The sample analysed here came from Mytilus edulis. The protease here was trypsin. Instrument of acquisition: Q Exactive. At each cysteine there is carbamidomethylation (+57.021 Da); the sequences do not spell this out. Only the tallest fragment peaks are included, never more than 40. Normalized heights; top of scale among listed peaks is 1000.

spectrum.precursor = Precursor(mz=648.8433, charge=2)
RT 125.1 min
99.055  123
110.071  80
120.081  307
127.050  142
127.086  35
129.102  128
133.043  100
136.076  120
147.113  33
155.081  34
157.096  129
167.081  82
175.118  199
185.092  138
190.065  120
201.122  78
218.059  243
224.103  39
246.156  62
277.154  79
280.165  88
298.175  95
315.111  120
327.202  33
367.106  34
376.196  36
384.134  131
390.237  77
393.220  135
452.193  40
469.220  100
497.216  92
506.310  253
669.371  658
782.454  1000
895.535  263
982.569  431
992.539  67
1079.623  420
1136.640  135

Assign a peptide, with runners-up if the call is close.
#1 CGPSILYLFAR: firm, 99%

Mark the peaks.
F immonium (120.081), internal GP-CO (127.086), a1 (133.043), Y immonium (136.076), internal GP (155.081), internal PS-CO (157.096), internal PS-H2O (167.081), y1 (175.118), internal PS (185.092), a2 (190.065), internal SI (201.122), b2 (218.059), y2 (246.156), internal LY (277.154), internal PSI-H2O (280.165), internal PSI (298.175), b3 (315.111), y3-NH3 (376.196), b4-H2O (384.134), internal ILY (390.237), y3 (393.220), b5-H2O (497.216), y4 (506.310), y5 (669.371), y6 (782.454), y7 (895.535), y8 (982.569), y9 (1079.623), y10 (1136.640)

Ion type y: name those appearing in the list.
y1, y2, y3, y4, y5, y6, y7, y8, y9 and y10.

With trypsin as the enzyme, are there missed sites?
No.